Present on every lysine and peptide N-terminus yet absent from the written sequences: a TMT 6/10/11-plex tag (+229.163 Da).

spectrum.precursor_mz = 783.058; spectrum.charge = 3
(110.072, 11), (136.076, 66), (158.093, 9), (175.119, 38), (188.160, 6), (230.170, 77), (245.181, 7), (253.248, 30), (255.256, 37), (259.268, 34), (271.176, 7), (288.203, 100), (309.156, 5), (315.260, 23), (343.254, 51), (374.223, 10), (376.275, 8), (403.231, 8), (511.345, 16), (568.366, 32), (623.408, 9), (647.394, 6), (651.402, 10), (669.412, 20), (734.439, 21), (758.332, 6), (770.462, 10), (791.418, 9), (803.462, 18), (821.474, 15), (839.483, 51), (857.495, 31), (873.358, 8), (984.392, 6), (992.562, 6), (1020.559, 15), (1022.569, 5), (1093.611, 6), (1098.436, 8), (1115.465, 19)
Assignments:
mz,ion
288.203,y2
230.170,whole tag
136.076,imm. Y
343.254,b1
839.483,b7-H2O
175.119,y1
568.366,b4
857.495,b7
315.260,a1
669.412,b5
1115.465,y9
511.345,b3
1020.559,b8
770.462,b6
651.402,b5-H2O
158.093,y1-NH3
873.358,y7
1098.436,y9-NH3
403.231,y3
271.176,y2-NH3
984.392,y8-NH3
992.562,a8
758.332,y6
Interpretation: IPAGTTSYLVNQDD[Dehydrated]EEDLR [30%] or LPAGTTSYLVNQDD[Dehydrated]EEDLR [30%] or IPAGTTSYLVNQDDE[Dehydrated]EDLR [10%] or IPAGTTSYLVNQDDEE[Dehydrated]DLR [10%] or anything else [20%]

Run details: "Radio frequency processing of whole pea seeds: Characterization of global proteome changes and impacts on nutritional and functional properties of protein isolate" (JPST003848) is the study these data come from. The sample comes from Lathyrus oleraceus subsp. oleraceus. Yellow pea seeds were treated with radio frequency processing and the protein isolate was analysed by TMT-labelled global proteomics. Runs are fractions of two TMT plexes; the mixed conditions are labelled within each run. Sample details: material: seed protein isolate. The protein sample was treated with trypsin for digestion. Measurements were performed with Q Exactive as the instrument.